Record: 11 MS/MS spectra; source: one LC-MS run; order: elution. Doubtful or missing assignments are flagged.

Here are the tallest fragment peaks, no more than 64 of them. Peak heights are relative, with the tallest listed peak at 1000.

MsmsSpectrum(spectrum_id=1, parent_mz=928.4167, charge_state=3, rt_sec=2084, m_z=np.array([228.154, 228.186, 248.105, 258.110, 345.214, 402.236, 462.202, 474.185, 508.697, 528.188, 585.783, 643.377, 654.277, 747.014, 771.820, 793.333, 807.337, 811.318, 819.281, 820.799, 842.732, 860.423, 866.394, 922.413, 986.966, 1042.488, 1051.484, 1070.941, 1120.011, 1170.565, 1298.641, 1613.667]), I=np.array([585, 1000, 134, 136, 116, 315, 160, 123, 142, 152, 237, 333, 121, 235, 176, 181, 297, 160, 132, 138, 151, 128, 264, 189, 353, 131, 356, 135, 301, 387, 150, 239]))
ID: ADASEAHESSSRGEAGAPGEEDIQGPTK (prob. 0.90)
PTMs: none; Calculated monoisotopic mass: 2782.2278 Da; Source protein: Secretogranin-1 (CHGB, P05060); Organism: Homo sapiens
Identified fragments: y_3 345.21; y_4 402.24; y_6 643.38; y_11 1170.57; y_11 2+ 585.78; y_13 1298.64; y_20 2+ 986.97; y_21 2+ 1051.48; y_22 2+ 1120.01; y_26 3+ 866.39; b_3 258.11; b_5 474.19; b_8 811.32; b_16 2+ 771.82; b_17 1613.67; b_17 2+ 807.34; b_22 2+ 1070.94; y_21-H2O 2+ 1042.49; precursor-H2O 3+ 922.41

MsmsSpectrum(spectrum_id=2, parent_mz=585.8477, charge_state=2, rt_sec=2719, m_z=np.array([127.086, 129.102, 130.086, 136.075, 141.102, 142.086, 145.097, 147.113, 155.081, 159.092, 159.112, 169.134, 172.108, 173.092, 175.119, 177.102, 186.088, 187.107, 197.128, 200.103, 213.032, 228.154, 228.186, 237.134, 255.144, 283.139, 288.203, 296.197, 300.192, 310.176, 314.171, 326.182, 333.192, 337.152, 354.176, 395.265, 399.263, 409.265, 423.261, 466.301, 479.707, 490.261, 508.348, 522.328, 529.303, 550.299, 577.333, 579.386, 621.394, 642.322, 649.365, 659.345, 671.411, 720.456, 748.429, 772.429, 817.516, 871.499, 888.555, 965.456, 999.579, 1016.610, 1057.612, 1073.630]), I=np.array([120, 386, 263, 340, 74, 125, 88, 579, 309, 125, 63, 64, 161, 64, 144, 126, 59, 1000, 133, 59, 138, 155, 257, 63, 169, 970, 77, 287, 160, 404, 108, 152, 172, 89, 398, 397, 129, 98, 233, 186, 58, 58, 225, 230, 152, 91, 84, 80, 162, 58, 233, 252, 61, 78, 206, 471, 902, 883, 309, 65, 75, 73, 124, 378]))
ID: IK(cm)VLNQELR (prob. 0.75)
Identified fragments: y_1 175.12; y_2 288.20; y_5 659.35; y_6 772.43; y_7 871.50; y_8 2+ 529.30; b_2 300.19; b_3 399.26; y_5-NH3 642.32; precursor-NH3 2+ 577.33

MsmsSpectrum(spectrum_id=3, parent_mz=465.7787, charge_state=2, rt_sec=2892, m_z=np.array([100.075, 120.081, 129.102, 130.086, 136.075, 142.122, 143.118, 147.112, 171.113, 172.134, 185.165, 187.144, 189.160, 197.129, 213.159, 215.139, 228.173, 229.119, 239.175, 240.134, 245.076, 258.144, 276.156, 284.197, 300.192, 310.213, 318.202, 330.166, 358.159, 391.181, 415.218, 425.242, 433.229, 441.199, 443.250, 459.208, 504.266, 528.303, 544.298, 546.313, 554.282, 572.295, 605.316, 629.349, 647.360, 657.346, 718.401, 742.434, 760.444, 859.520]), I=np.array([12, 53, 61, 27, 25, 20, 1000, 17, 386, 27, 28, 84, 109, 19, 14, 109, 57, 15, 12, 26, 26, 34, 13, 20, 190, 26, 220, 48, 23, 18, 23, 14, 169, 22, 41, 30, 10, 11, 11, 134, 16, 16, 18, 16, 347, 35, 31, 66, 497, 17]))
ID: AVLIP(ox)HHK (prob. 0.25); else AVLIPH(ox)HK (prob. 0.05); else AVLIPHH(ox)K (prob. 0.05)
These differ only in where the modification sits.
Identified fragments (top candidate): y_1 147.11; y_5 647.36; y_6 760.44; y_7 859.52; b_2 171.11; b_3 284.20; y_1-H2O 129.10; y_1-NH3 130.09; a_2 143.12; internal VL-CO 185.17; internal VL 213.16

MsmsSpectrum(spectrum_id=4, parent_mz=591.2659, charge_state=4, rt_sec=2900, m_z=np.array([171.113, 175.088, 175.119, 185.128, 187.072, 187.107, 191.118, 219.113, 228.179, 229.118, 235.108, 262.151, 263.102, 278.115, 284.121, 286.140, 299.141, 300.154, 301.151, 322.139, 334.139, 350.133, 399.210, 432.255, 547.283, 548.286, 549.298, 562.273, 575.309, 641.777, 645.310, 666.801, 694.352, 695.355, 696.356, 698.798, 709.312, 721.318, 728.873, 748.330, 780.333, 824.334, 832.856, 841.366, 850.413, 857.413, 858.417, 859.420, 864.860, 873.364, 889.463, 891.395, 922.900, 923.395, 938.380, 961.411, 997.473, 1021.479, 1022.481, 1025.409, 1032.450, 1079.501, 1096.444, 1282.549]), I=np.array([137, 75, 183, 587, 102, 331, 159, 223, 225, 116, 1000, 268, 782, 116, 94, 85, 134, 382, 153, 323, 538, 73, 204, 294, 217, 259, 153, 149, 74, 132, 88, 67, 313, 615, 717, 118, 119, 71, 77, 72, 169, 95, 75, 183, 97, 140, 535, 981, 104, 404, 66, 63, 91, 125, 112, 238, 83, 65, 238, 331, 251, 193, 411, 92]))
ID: ALDFAVGEYNK(cm)ASNDM(ox)YHSR (prob. 0.75)
Identified fragments: y_1 175.12; y_2 262.15; y_3 399.21; y_4 562.27; y_5 709.31; y_6 824.33; y_7 938.38; y_8 1025.41; y_9 1096.44; y_10 1282.55; y_10 2+ 641.78; y_11 2+ 698.80; y_12 2+ 780.33; y_14 2+ 873.36; y_15 2+ 922.90; b_2 185.13; b_3 300.15; y_5-CH4SO 645.31; y_8-CH4SO 961.41; y_9-CH4SO 1032.45; y_11-CH4SO 2+ 666.80; y_12-CH4SO 2+ 748.33; y_14-CH4SO 2+ 841.37; internal VGE 286.14; internal DFA 334.14; internal GEY 350.13; y_15 2+ isotope 923.40

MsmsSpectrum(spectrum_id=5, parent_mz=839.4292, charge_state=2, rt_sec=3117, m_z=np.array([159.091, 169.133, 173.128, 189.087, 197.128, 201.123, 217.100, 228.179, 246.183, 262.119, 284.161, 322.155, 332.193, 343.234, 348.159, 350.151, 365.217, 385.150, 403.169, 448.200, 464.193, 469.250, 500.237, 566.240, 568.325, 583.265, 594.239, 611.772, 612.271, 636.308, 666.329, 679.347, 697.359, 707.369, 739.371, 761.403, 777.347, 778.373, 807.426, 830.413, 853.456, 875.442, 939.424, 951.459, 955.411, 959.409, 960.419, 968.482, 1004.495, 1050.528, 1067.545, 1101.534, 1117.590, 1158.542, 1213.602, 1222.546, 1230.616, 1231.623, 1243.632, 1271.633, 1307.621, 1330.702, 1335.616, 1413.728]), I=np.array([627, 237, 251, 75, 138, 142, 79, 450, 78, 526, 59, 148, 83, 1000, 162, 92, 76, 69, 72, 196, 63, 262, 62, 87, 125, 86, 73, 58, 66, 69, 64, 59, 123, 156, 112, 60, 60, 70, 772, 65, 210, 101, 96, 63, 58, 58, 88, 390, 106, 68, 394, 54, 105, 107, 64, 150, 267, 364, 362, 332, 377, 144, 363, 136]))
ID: TVM(ox)VNIENPEGIPVK plus a sodium ion in place of a proton (+21.982 Da), site not determined (prob. 0.90)
Source protein: Complement C3 (C3, P01024); Organism: Homo sapiens
Identified fragments: y_2 246.18; y_3 343.23; y_7 761.40; y_8 875.44; y_9 1004.50; y_10 1117.59; y_11 1231.62; y_12 1330.70; y_13 2+ 739.37; b_2 201.12; b_3 348.16; b_11 1222.55; b_12 1335.62; y_11-H2O 1213.60; y_13-CH4SO 1413.73; y_13-CH4SO 2+ 707.37; b_3-CH4SO 284.16; b_11-CH4SO 1158.54; a_2 173.13; a_12 1307.62; precursor-CH4SO 2+ 807.43; precursor-H2O 2+ 830.41

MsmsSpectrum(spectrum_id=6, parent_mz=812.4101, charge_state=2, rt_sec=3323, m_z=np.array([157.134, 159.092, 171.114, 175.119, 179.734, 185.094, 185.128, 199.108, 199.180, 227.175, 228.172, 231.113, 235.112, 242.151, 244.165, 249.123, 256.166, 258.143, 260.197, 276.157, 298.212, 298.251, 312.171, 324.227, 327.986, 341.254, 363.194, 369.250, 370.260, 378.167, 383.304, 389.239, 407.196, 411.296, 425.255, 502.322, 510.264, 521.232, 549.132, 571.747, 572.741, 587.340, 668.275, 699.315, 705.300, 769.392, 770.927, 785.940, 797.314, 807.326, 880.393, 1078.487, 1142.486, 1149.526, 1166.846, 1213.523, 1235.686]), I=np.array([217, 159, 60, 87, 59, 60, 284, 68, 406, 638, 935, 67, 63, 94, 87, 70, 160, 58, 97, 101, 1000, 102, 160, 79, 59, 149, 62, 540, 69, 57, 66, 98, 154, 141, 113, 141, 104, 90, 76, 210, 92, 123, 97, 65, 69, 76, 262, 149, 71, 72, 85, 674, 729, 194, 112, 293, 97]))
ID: ILALAPTFEM(ox)NPM(diox)K (prob. 0.90)
PTMs: oxidation on M10 and dioxidation on M13; Calculated monoisotopic mass: 1622.8048 Da; Source protein: Contactin-1 (CNTN1, Q12860); Organism: Homo sapiens
Identified fragments: y_3 407.20; y_5 668.28; y_6 797.31; y_9 1142.49; y_9 2+ 571.75; y_10 1213.52; b_2 227.18; b_3 298.21; b_4 411.30; y_9-CH4SO 1078.49; y_10-CH4SO 1149.53; a_2 199.18; a_4 383.30; internal ALA 256.17; internal LALA 369.25; internal TFE 378.17

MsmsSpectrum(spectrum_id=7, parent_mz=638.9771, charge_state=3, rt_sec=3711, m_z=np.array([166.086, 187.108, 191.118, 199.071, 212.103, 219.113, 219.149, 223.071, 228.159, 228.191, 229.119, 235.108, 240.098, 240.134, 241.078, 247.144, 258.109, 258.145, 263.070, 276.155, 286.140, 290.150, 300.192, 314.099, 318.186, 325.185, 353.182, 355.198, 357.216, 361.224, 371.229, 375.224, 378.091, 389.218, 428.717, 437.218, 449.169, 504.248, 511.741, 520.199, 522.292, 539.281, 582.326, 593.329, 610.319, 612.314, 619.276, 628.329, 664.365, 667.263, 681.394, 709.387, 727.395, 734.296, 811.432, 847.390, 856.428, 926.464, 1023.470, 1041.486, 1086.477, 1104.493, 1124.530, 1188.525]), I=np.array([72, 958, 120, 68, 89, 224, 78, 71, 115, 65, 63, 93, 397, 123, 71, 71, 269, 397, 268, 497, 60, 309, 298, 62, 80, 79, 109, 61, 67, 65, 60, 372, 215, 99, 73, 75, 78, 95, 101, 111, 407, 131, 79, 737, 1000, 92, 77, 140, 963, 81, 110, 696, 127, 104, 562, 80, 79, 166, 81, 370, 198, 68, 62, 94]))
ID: EQLK(cm)AVM(ox)DDFAAFVEK (prob. 0.75)
Identified fragments: y_2 276.16; y_3 375.22; y_4 522.29; y_5 593.33; y_6 664.37; y_7 811.43; y_8 926.46; y_9 1041.49; y_10 1188.53; b_2 258.11; b_5 628.33; b_6 727.40; b_9 1104.49; y_2-H2O 258.15; y_3-H2O 357.22; y_9-H2O 1023.47; y_10-CH4SO 1124.53; b_2-H2O 240.10; b_3-H2O 353.18; b_4-H2O 539.28; b_5-H2O 610.32; b_6-H2O 709.39; b_6-H2O 2+ 355.20; b_7-H2O 856.43; b_7-H2O 2+ 428.72; b_9-H2O 1086.48; internal FA-CO 191.12; internal FA 219.11; internal FV-CO 219.15; internal VE 229.12; internal FV 247.14; internal M(ox)D 263.07; internal FAA 290.15; internal LK(cm) 300.19; internal LK(cm)A 371.23; internal AAFV 389.22; internal FAAF 437.22; internal DDFA 449.17; internal K(cm)AVM(ox) 504.25

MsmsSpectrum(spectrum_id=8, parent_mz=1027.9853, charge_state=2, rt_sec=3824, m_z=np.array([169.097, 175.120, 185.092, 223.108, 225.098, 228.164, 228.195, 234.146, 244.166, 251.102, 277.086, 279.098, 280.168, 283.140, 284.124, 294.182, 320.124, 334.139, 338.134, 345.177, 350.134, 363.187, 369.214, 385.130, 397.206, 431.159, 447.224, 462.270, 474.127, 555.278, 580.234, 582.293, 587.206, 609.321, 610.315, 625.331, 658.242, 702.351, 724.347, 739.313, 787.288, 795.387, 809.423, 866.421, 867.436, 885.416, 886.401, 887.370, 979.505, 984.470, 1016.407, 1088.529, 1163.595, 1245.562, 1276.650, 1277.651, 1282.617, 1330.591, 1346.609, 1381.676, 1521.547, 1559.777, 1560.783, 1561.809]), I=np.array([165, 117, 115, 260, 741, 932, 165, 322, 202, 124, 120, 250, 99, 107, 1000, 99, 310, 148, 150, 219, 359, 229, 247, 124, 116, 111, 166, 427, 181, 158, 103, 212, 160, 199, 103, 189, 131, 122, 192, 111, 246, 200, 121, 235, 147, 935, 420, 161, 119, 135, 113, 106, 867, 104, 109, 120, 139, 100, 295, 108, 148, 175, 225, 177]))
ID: YDAFLVTNM(ox)VPM(diox)YPAFK (prob. 0.90)
PTMs: oxidation on M9 and dioxidation on M12; Calculated monoisotopic mass: 2053.9529 Da; Source protein: Autotaxin (ENPP2, Q13822); Organism: Homo sapiens
Identified fragments: y_2 294.18; y_4 462.27; y_5 625.33; y_7 885.42; y_10 1245.56; y_11 1346.61; b_2 279.10; b_3 350.13; y_11-CH4SO 1282.62; y_12-CH4SO 1381.68; a_2 251.10

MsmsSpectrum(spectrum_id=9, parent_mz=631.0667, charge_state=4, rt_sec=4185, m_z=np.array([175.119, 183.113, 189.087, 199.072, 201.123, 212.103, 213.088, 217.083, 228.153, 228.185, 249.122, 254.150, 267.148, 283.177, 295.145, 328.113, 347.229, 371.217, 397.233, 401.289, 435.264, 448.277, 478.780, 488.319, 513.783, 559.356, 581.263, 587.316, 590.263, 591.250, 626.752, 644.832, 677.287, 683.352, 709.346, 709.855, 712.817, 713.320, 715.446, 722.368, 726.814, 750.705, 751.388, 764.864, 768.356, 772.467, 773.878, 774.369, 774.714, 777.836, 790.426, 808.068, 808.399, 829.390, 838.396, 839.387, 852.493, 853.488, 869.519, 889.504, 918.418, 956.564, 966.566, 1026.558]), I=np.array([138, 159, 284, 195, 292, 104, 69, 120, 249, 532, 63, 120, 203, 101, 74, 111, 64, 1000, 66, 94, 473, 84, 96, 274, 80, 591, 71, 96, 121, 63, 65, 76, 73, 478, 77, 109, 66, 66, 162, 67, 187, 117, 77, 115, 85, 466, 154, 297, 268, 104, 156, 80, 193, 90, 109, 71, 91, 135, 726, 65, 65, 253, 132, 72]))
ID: VTASDPLDTLGSEGALSPGGVASLLR and a calcium ion in place of two protons (+37.947 Da), position not fixed by the fragments (prob. 0.40)
Identified fragments: y_1 175.12; y_3 401.29; y_4 488.32; y_5 559.36; y_7 715.45; y_8 772.47; y_9 869.52; y_9 2+ 435.26; y_10 2+ 478.78; b_2 201.12; y_9-NH3 852.49; b_2-H2O 183.11; b_3-H2O 254.15; internal PGG 212.10

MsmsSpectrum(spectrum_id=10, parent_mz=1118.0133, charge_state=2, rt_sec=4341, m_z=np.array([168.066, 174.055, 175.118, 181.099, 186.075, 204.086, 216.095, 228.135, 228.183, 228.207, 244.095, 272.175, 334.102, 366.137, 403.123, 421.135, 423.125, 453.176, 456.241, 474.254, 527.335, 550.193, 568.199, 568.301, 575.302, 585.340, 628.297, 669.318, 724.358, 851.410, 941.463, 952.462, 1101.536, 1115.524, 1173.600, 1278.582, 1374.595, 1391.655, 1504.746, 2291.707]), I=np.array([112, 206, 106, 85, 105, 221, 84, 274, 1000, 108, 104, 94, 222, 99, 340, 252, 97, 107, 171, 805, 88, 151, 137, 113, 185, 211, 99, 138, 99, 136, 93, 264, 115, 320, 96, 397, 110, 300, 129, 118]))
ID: DW(diox)SFYLLYYTEFTPTEK (prob. 0.90)
PTMs: dioxidation on W2; Calculated monoisotopic mass: 2234.0096 Da; Source protein: Beta-2-microglobulin (B2M, P61769); Organism: Homo sapiens
Identified fragments: y_4 474.25; y_5 575.30; y_7 851.41; y_8 952.46; y_9 1115.52; y_10 1278.58; y_11 1391.66; y_12 1504.75; b_2 334.10; b_3 421.14; b_4 568.20; y_4-H2O 456.24; b_3-H2O 403.12; b_4-H2O 550.19; internal W(diox)SF 453.18

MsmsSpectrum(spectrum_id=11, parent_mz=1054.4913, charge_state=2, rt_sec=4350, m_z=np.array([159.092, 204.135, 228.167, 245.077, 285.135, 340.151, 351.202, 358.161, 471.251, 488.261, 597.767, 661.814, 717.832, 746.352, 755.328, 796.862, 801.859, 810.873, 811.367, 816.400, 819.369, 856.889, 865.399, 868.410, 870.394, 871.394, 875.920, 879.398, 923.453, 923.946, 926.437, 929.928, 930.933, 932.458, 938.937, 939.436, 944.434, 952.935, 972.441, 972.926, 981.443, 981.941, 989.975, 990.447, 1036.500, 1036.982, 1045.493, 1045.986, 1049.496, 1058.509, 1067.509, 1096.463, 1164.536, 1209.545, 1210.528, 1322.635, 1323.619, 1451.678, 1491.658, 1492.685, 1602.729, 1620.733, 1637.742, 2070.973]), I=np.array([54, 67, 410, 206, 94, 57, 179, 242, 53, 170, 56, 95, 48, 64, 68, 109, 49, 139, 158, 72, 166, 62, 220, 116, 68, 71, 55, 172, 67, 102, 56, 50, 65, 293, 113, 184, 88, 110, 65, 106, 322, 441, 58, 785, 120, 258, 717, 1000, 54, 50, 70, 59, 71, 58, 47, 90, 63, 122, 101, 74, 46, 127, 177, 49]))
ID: unassigned

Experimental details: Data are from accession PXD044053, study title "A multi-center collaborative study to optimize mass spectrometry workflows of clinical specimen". The sample originates from Homo sapiens. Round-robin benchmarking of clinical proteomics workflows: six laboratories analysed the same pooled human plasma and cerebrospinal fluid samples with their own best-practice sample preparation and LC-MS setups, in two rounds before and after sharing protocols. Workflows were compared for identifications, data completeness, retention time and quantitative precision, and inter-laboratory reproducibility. Proteins were cut into peptides with trypsin. The data were collected using HCD fragmentation.